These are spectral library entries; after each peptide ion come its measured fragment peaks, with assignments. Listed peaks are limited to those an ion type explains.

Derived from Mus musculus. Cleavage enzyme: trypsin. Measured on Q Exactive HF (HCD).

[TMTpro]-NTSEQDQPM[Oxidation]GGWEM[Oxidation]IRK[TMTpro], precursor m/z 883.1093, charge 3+
* '305.214','952' intact tag
* '391.262','215' a1
* '419.257','644' b1
* '451.320','965' y1
* '520.305','379' b2
* '607.337','280' b3
* '736.380','445' b4
* '803.543','143' y4-CH4SO
* '864.439','292' b5
* '961.453','128' b6-H2O
* '979.466','999' b6
* '1107.525','509' b7
* '1232.709','268' y8-CH4SO
Confidence: 95%

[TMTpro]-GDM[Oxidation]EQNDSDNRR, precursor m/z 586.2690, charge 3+
* '157.109','134' y1-H2O
* '158.093','84' y1-NH3
* '175.119','780' y1
* '214.622','137' y3-NH3 2+
* '223.135','999' y3 2+
* '272.136','123' y4-NH3 2+
* '305.215','184' intact tag
* '324.165','686' y5 2+
* '362.236','102' b1
* '428.237','256' y3-NH3
* '438.700','82' y7 2+
* '445.264','332' y3
* '449.269','84' a2
* '477.263','634' b2
* '493.724','108' y8-H2O 2+
* '494.216','95' y8-NH3 2+
* '502.730','81' y8 2+
* '543.264','82' y4-NH3
* '558.244','119' y9-H2O 2+
* '560.300','427' b3-CH4SO
* '564.934','327' precursor-CH4SO 3+
* '624.299','84' b3
* '629.312','106' y5-H2O
* '630.295','167' y5-NH3
* '647.323','81' y5
* '689.342','224' b4-CH4SO
* '745.323','96' y6-NH3
* '859.364','128' y7-NH3
Confidence: 99%